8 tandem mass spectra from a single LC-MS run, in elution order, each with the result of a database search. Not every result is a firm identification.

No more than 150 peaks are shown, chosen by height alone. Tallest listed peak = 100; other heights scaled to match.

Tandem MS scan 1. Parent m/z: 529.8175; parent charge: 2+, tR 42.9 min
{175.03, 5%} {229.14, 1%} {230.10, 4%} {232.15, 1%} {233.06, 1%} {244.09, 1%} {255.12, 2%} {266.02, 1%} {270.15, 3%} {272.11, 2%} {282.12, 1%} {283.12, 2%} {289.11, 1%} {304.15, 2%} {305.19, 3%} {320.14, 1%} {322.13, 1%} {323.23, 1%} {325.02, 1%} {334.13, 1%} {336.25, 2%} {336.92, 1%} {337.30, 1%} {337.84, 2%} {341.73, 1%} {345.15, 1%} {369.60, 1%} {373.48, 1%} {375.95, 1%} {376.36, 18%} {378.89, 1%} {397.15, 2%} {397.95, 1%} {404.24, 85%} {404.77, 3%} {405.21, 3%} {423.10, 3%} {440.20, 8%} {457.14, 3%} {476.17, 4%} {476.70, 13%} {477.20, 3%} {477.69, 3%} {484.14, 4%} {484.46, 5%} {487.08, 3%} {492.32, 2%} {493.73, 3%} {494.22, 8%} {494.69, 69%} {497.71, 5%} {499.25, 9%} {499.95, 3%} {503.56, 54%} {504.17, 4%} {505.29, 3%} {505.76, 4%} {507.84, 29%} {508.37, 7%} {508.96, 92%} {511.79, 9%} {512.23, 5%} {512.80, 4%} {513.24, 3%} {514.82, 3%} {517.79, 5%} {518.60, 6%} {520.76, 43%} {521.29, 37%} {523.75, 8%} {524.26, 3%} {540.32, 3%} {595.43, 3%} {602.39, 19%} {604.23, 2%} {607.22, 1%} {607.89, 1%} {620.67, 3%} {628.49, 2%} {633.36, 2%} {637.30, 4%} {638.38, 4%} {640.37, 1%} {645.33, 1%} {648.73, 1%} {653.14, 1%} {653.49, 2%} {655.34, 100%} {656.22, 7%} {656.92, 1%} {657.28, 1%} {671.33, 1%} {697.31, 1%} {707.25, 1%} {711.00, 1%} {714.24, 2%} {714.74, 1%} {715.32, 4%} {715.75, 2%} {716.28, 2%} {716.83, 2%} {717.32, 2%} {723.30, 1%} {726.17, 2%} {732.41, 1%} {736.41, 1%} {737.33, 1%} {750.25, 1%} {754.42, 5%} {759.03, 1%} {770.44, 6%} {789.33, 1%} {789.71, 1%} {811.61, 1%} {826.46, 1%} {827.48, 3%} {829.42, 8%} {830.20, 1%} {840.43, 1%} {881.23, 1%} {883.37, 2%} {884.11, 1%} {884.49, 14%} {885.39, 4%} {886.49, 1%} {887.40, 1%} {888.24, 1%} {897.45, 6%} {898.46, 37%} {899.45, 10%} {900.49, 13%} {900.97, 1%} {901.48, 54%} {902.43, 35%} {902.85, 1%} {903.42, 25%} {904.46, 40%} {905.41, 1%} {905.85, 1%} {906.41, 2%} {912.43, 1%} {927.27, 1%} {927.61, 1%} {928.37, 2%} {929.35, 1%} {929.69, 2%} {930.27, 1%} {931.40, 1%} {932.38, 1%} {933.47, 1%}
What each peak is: none made
Best match: unknown

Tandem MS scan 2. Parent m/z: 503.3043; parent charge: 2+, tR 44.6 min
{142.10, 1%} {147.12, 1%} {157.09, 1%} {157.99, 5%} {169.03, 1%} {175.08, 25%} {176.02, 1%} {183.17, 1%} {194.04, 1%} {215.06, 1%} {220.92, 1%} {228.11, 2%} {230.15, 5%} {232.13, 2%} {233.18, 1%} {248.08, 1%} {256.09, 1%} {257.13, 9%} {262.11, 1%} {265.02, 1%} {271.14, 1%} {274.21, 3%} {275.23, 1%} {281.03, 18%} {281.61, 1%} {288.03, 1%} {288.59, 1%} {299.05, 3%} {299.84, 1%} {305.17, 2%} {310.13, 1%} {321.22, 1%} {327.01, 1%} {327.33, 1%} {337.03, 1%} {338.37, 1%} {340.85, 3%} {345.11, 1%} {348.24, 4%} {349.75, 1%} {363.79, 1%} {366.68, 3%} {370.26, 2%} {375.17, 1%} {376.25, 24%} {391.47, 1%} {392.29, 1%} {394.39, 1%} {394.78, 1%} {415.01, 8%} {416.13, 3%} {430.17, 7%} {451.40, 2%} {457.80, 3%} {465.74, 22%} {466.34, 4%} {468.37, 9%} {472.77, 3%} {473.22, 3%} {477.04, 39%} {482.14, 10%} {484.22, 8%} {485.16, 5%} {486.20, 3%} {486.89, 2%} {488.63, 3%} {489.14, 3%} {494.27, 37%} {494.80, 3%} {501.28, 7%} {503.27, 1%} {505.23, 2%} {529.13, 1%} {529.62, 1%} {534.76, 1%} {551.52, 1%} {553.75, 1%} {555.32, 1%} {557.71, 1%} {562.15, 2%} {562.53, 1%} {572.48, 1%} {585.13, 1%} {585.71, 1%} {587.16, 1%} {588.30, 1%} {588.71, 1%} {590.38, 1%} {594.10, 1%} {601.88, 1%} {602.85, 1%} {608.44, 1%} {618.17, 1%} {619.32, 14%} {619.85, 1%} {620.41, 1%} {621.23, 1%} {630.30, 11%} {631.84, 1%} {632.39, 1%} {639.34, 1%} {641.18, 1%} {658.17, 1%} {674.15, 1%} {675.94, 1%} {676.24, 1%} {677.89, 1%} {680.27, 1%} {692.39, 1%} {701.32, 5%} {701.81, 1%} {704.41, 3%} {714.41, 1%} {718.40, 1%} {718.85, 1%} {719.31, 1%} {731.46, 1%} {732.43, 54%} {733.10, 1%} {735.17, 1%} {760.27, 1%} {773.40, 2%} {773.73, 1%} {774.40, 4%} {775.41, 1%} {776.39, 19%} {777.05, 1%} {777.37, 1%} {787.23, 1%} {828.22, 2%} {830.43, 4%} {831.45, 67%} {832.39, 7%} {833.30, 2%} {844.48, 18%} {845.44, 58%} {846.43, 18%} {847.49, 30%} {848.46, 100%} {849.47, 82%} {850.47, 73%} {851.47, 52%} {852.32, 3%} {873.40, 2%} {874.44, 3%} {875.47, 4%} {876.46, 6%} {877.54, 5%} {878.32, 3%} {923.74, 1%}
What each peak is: y1 at 175.08 | y2 at 274.21 | y5 at 501.28 | y6 at 630.30 | b1 at 376.25 | b4 at 619.32 | b5 at 732.43 | b6 at 831.45 | y1-NH3 at 157.99 | y2-NH3 at 257.13 | y5-NH3 at 484.22 | a1 at 348.24 | a5 at 704.41 | prec-H2O^2 at 494.27 | b6 iso1 at 832.39
Best match: [TMTpro]-AEGGLVR [probable, 85%]; alternatively another sequence or form [unlikely, 15%]
Intensity explained: 27%; Bonds covered: 5 of 6

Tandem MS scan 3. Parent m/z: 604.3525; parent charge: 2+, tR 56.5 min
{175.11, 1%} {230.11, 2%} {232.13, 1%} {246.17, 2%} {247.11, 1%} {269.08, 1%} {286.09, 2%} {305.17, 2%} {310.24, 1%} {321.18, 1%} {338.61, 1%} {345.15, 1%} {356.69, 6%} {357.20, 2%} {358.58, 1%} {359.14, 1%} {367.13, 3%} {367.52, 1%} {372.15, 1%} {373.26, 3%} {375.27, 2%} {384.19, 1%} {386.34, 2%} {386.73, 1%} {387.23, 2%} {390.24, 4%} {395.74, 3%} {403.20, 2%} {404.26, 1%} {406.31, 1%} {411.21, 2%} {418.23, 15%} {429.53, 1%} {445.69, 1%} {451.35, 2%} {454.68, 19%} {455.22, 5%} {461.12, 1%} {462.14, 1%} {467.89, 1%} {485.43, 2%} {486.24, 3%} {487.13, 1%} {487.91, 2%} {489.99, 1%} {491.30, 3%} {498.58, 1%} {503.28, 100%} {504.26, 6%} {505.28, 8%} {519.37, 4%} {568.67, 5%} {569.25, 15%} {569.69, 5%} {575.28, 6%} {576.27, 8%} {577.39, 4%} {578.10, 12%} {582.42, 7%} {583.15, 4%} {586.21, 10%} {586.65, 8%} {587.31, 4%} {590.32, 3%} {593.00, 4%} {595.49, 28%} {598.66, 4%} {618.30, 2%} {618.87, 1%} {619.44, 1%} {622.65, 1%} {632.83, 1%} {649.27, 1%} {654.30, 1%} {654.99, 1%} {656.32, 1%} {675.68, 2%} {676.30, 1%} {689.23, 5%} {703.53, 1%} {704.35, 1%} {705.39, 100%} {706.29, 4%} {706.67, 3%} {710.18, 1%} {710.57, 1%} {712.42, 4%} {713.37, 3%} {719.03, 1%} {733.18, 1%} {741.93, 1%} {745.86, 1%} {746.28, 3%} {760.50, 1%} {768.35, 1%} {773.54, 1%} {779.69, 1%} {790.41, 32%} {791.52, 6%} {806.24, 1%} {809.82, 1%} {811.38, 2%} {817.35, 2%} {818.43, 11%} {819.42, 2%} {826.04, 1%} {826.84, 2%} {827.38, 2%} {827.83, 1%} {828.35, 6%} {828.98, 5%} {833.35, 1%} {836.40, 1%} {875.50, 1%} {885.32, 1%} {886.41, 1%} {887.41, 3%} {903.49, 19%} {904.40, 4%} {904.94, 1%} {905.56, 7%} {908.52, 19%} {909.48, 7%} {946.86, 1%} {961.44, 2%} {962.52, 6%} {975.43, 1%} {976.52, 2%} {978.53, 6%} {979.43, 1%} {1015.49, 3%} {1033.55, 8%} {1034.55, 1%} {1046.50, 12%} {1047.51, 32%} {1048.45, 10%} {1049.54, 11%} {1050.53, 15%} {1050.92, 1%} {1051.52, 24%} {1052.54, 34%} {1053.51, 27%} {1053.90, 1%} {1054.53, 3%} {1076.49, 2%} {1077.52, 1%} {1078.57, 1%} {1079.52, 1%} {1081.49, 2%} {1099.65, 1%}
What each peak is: y4 at 503.28 | y7 at 790.41 | y7^2 at 395.74 | b1 at 418.23 | b2 at 519.37 | b3 at 590.32 | b4 at 705.39 | b5 at 818.43 | b6 at 905.56 | b7 at 1033.55 | y3-NH3 at 373.26 | y4-NH3 at 486.24 | b6-H2O at 887.41 | b7-H2O at 1015.49 | a2 at 491.30 | prec-H2O^2 at 595.49 | y4 iso1 at 504.26 | b4 iso1 at 706.29 | y7 iso1 at 791.52 | b5 iso1 at 819.42 | b7 iso1 at 1034.55
Best match: [TMTpro]-LTADLSQR [confident, 98%]
Intensity explained: 40%; Bonds covered: 7 of 7

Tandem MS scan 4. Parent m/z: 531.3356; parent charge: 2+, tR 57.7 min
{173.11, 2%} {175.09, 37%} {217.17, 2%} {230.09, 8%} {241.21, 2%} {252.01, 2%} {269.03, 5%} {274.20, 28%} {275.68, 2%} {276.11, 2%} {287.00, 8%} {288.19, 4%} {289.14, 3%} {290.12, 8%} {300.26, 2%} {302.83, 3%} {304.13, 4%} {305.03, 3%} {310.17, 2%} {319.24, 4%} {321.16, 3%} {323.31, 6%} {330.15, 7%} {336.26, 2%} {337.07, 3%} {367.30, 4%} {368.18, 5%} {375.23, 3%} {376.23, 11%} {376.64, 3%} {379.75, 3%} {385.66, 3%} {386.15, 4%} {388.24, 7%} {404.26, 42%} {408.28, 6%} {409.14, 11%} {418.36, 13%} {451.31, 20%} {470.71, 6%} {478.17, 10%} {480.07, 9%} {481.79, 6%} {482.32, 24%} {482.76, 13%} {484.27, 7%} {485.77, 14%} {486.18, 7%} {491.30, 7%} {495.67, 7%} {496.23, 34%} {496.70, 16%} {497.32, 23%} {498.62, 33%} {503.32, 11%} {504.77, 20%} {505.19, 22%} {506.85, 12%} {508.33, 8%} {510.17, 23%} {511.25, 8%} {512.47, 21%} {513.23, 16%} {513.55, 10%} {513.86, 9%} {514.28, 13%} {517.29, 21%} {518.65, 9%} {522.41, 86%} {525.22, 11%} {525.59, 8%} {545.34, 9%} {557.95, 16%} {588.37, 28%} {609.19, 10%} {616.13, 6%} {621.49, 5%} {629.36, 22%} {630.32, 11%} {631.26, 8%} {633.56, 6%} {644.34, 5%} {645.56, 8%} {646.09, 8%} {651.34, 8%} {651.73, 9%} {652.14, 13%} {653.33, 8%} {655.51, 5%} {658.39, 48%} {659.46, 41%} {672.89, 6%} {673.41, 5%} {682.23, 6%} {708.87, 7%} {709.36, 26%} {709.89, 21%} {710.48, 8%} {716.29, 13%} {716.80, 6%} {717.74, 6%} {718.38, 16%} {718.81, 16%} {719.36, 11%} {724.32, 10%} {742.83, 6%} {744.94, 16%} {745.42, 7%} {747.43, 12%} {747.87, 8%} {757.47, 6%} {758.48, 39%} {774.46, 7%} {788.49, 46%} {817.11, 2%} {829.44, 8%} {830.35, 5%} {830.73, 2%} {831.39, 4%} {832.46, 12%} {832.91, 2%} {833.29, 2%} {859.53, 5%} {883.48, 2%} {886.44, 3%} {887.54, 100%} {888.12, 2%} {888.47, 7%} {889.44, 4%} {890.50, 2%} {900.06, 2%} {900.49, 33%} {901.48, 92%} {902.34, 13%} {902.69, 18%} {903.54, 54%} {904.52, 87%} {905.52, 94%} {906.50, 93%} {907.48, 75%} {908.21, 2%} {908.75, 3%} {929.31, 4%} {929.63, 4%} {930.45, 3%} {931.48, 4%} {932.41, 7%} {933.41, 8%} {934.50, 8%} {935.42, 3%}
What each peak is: y1 at 175.09 | y2 at 304.13 | y5 at 545.34 | y6 at 658.39 | b1 at 404.26 | b2 at 517.29 | b3 at 588.37 | b5 at 758.48 | b6 at 887.54 | y3-NH3 at 386.15 | a1 at 376.23 | prec-H2O^2 at 522.41
Best match: [TMTpro]-VIAAVER [possible, 50%]; alternatively [TMTpro]-VLAAVER [unlikely, 10%]; alternatively [TMTpro]-VLAALDR [unlikely, 5%]; alternatively another sequence or form [unlikely, 35%]

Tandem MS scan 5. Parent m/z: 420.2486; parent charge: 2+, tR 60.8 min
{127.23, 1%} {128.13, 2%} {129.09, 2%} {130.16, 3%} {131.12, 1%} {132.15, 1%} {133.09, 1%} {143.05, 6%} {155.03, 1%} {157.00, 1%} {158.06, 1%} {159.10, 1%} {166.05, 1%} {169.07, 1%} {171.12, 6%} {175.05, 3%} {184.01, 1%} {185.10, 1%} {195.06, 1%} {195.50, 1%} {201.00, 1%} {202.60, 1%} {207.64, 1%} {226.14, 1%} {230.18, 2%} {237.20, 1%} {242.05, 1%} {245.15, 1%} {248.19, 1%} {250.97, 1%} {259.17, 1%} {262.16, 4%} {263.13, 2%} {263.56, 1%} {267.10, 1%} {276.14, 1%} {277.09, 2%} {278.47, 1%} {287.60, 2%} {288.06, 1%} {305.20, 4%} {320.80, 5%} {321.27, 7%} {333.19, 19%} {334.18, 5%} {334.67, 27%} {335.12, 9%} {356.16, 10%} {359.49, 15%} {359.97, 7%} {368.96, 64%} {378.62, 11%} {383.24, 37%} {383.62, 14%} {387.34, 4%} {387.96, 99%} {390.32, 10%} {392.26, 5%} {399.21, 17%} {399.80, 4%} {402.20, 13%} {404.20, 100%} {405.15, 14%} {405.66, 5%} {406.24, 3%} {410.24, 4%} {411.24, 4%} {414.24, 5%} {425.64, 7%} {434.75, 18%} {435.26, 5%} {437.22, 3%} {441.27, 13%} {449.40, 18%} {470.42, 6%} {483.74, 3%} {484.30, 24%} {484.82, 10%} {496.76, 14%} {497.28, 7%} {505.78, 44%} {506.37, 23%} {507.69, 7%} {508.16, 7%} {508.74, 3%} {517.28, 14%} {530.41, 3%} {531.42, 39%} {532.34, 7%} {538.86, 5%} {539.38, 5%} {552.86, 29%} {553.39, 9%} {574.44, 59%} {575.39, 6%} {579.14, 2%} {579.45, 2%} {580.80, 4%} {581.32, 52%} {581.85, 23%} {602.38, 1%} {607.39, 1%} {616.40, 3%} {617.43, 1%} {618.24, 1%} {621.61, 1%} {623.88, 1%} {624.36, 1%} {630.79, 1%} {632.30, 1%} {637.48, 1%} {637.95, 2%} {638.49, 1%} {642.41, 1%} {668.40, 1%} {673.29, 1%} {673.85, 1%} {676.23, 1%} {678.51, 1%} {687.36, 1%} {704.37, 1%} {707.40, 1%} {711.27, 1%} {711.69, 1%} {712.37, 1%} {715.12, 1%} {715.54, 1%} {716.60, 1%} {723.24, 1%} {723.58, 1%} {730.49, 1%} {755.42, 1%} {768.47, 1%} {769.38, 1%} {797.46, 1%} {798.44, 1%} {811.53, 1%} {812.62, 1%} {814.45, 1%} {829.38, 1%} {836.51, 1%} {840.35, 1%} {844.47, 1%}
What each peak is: none made
Best match: unassigned

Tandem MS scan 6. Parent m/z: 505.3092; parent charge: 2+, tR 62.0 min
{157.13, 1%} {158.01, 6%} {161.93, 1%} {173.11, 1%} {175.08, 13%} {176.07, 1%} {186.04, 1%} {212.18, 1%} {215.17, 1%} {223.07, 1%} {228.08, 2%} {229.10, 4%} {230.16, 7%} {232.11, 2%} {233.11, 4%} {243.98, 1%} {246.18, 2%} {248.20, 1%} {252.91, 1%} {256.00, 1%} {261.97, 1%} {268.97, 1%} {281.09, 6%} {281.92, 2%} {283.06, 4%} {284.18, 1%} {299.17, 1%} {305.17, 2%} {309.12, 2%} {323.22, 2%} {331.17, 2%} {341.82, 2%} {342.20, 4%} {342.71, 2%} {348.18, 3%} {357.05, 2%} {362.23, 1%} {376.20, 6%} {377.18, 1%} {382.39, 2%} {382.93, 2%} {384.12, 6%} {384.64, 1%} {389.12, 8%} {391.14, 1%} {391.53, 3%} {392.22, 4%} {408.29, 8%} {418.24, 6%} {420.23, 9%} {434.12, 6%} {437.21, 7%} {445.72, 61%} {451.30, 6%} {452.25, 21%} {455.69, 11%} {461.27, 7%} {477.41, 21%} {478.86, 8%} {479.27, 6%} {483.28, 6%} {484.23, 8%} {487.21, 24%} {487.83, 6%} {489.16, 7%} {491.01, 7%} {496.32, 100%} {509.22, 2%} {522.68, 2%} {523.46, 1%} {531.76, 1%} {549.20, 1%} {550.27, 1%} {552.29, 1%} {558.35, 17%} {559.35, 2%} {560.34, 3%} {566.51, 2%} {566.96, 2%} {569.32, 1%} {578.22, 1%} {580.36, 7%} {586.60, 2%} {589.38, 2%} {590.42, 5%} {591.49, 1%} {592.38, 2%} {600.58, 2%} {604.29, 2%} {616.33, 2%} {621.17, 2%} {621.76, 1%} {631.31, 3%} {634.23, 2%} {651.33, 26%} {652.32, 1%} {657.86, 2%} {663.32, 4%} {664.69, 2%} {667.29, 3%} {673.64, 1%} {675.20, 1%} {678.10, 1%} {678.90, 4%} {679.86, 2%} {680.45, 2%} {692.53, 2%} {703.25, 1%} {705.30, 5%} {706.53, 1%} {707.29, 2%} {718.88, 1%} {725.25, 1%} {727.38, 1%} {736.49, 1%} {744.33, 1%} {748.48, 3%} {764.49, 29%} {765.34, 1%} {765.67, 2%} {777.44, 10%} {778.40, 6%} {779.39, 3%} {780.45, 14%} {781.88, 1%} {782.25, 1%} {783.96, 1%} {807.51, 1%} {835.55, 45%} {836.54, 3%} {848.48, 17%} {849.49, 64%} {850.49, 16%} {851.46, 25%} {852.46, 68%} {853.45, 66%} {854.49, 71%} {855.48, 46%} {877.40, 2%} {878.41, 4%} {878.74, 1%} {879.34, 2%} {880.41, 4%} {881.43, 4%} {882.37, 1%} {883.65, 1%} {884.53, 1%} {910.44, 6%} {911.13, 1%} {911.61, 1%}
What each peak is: y1 at 175.08 | y6 at 558.35 | b1 at 452.25 | b3 at 580.36 | b4 at 651.33 | b5 at 764.49 | b6 at 835.55 | y2-NH3 at 229.10 | y3-NH3 at 342.20 | y5-H2O at 483.28 | prec-H2O^2 at 496.32 | y6 iso1 at 559.35 | b4 iso1 at 652.32 | b5 iso1 at 765.34 | b6 iso1 at 836.54
Best match: [TMTpro]-FGAALAR [likely, 80%]; alternatively another sequence or form [unlikely, 20%]

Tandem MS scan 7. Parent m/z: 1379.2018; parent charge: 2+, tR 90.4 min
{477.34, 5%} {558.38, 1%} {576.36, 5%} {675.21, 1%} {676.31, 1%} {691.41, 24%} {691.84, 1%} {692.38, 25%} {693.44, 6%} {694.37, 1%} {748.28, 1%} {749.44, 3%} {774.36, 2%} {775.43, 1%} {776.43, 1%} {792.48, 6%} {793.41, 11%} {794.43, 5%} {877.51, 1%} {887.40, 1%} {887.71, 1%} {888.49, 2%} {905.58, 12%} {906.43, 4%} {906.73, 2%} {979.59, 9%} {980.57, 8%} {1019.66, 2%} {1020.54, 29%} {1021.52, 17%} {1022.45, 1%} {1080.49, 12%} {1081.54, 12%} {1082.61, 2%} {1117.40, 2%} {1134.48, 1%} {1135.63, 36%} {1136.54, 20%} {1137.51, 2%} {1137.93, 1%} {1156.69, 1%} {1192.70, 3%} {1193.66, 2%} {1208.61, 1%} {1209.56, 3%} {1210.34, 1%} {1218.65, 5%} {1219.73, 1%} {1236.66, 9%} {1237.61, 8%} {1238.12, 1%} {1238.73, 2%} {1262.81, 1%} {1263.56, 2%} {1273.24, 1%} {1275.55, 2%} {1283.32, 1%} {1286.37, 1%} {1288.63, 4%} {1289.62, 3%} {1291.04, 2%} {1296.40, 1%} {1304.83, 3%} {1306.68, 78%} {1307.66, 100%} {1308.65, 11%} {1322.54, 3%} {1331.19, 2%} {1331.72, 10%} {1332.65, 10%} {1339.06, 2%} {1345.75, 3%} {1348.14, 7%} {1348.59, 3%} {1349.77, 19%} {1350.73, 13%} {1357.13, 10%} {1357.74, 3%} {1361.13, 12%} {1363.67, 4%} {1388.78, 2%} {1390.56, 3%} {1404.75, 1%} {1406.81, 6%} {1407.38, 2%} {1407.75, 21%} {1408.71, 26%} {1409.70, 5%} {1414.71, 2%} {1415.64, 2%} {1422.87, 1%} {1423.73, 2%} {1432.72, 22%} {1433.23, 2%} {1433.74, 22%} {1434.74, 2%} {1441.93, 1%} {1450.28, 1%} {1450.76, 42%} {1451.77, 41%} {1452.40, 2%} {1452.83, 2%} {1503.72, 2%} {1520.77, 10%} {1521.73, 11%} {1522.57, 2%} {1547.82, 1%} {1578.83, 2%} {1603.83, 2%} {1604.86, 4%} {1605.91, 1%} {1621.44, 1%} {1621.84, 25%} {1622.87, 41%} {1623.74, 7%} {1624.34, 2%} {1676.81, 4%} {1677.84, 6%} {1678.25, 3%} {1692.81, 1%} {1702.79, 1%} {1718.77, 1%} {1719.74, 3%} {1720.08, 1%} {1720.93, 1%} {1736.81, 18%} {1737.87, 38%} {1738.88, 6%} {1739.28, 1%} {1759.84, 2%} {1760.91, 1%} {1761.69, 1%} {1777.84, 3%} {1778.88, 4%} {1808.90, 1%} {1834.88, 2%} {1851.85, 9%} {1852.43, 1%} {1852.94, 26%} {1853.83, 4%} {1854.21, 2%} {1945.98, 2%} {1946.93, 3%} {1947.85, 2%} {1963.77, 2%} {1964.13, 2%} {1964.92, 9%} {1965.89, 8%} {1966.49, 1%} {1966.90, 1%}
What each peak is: none made
Best match: none found

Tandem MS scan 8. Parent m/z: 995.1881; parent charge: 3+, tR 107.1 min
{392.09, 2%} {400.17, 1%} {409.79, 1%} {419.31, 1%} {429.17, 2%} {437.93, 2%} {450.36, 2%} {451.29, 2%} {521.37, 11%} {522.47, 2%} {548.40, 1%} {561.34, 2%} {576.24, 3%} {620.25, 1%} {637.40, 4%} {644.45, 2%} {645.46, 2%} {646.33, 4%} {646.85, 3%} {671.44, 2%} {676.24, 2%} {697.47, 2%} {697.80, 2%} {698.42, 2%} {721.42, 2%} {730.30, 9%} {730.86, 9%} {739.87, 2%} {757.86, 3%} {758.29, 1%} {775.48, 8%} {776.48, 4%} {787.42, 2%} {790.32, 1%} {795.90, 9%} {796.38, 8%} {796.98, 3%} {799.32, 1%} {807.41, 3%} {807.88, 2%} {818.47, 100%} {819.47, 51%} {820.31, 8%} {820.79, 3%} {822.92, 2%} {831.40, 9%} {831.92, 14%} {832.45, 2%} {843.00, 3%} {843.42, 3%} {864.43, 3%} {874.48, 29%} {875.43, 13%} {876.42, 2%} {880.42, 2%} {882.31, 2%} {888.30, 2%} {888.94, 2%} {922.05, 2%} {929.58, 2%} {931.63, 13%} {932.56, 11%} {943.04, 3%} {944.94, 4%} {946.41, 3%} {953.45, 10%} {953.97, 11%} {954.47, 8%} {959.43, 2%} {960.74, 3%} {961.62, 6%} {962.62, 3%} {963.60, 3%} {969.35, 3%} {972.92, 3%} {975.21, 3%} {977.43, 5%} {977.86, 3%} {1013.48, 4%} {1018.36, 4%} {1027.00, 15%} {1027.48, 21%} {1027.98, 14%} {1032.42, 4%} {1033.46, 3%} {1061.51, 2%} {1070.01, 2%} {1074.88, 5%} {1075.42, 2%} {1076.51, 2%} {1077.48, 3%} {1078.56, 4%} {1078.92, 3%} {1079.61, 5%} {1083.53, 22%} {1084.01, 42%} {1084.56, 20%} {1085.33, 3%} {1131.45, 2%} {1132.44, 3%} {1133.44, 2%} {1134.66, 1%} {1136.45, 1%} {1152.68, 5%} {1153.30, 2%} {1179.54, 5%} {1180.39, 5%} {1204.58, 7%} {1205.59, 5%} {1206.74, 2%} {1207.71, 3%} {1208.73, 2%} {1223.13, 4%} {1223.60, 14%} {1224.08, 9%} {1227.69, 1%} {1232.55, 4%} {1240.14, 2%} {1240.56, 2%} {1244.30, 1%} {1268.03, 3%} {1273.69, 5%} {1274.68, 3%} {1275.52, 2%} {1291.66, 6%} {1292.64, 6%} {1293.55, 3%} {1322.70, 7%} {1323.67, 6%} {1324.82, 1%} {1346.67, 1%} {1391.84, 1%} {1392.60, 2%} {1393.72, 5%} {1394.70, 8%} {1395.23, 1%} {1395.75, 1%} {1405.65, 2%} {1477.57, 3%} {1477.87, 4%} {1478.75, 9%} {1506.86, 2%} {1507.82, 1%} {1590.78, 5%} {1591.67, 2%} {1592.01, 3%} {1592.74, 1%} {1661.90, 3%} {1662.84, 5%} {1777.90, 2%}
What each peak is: none made
Best match: no reliable match

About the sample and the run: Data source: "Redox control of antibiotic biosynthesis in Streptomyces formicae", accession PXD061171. Organism(s): Streptomyces formicae. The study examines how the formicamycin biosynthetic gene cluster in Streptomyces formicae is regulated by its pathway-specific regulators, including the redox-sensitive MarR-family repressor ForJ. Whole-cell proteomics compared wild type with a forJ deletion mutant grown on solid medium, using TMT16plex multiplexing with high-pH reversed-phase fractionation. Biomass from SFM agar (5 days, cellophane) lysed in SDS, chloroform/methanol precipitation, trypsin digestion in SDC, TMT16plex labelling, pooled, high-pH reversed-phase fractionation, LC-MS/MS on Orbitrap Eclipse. Proteolysis: trypsin. MS2 spectra: CID, acquired on Orbitrap Eclipse. MS2 resolution: low (0.5 m/z tolerance).